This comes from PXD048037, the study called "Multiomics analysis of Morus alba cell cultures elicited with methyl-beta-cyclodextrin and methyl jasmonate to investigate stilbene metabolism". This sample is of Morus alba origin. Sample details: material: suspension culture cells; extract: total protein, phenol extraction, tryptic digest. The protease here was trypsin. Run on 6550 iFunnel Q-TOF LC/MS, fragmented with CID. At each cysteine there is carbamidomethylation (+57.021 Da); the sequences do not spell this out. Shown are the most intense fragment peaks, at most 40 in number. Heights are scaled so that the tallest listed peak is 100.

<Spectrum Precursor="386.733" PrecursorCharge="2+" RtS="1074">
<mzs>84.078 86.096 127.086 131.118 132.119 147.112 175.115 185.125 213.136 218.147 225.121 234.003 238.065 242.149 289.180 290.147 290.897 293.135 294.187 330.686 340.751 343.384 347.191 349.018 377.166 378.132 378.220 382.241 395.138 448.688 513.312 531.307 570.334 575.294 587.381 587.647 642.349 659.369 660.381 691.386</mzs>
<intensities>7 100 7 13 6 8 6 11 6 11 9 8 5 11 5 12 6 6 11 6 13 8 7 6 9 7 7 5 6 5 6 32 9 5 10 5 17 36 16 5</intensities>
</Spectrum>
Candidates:
1. IQELAAK | 90%
Bond coverage: 5 of 6
Neutral mass: 771.451 Da
Order taken from the database: E3-L4
Fragment ions: 86.096 = L/I immonium; 147.112 = y1; 185.125 = internal LA; 218.147 = y2; 225.121 = b2-NH3; 242.149 = b2; 289.180 = y3; 378.220 = p-NH3^2; 531.307 = y5; 642.349 = y6-NH3; 659.369 = y6